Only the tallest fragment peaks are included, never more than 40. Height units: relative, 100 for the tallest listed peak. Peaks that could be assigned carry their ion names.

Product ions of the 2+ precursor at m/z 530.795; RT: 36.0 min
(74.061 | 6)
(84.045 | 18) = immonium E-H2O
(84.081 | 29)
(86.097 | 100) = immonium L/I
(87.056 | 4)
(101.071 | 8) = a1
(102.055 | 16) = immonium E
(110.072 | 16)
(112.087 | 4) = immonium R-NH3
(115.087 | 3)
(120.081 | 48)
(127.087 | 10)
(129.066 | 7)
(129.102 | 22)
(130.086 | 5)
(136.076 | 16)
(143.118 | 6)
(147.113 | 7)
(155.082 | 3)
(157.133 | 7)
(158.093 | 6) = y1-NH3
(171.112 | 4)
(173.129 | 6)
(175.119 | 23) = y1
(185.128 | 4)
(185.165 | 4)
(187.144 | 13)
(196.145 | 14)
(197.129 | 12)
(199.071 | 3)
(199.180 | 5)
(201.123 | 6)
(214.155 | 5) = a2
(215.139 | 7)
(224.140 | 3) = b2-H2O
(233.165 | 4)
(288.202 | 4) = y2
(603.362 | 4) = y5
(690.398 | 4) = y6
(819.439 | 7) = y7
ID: QIESMALLR - 0.99
Matched intensity: 43%
Bond coverage: 5 of 8
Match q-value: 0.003

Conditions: enzyme=trypsin. These are HCD spectra.